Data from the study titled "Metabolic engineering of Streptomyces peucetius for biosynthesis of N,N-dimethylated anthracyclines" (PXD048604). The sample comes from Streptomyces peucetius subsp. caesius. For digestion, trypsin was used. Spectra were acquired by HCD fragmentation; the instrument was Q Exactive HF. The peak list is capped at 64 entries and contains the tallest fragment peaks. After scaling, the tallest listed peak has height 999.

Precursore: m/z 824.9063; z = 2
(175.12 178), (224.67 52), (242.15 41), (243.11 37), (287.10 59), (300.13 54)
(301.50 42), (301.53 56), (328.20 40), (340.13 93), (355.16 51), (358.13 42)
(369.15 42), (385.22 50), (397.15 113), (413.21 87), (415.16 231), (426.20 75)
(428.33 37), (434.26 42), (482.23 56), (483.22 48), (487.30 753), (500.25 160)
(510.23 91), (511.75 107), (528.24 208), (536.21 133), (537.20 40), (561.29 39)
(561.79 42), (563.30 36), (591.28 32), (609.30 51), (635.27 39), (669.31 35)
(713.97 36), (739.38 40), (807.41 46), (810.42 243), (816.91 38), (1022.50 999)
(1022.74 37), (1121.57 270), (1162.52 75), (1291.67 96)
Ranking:
- DGGGAGIVPDAHDPSKR: 99%
Modifications: none
Molecular formula: C68H109N23O25
Theoretical neutral mass: 1647.7965 Da
Precursor mass error: +0.9 ppm
Matched intensity: 76%
Cleavages seen: 9 of 16
Residues whose order the peaks leave open: D1-G4, P9-D10, H12-D13, P14-K16
Labelled peaks: 175.12 -> y1; 487.30 -> y4; 739.38 -> y6; 810.42 -> y7; 1022.50 -> y9; 511.75 -> y9^2+; 1121.57 -> y10; 561.29 -> y10^2+; 1291.67 -> y12; 287.10 -> b4; 358.13 -> b5; 415.16 -> b6; 528.24 -> b7; 1162.52 -> b13; 340.13 -> b5-18; 397.15 -> b6-18; 510.23 -> b7-18; 609.30 -> b8-18; 242.15 -> int(AGI); 243.11 -> int(GGGA); 536.21 -> int(PDAHD); 561.79 -> y10^2+ 13C